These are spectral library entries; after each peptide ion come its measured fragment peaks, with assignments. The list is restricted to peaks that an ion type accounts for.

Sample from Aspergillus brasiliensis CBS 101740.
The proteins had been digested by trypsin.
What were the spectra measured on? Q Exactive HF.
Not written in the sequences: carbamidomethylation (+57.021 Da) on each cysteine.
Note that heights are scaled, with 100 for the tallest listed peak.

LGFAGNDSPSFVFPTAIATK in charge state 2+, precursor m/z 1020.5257
147.113	11	y1+
171.114	13	b2+
219.113	8	FA internal
243.110	7	AGN internal
248.160	14	y2+
252.133	9	PTA-H2O internal
270.145	11	PTA internal
318.182	28	b3+
319.198	36	y3+
333.157	7	GFAG internal
344.197	7	VFP internal
358.135	9	AGND internal
383.227	8	PTAI internal
431.228	8	PSFV internal
432.282	15	y4+
503.315	10	y5+
543.261	11	b6-NH3+
658.279	7	b7-NH3+
683.411	8	y7-H2O+
701.419	100	y7+
745.312	12	b8-NH3+
762.350	10	b8+
848.485	63	y8+
947.549	15	y9+
1094.610	11	y10+
1181.653	12	y11+
1192.550	8	b12+
1278.702	90	y12+
1365.743	26	y13+
1480.754	17	y14+
1651.849	11	y16+
How sure: 99%

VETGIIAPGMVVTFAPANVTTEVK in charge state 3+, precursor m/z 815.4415
169.097	7	AP internal
201.123	16	a2+
221.128	8	TF-CO internal
226.118	5	APG internal
229.118	21	b2+
246.180	5	y2+
249.123	12	TF internal
272.160	10	TGI internal
283.141	8	PAN internal
284.195	5	GII internal
286.121	12	PGM internal
330.170	4	b3+
369.177	4	b4-H2O+
382.208	9	PANV internal
385.189	18	PGMV internal
385.242	5	TGII internal
387.186	9	b4+
472.274	10	a5+
476.270	6	y4+
479.764	14	y9++
483.256	4	PANVT internal
484.256	15	PGMVV internal
500.270	12	b5+
515.283	5	y10++
577.320	14	y5+
613.351	5	b6+
666.373	5	b7-H2O+
676.388	6	y6+
684.384	11	b7+
790.429	12	y7+
838.467	7	b9+
861.461	8	y8+
880.971	4	y17++
940.508	4	y9-H2O+
951.495	5	b10-H2O+
958.520	100	y9+
969.498	10	b10+
1029.558	30	y10+
1068.566	11	b11+
1176.623	21	y11+
1277.676	18	y12+
1376.736	9	y13+
How sure: 99%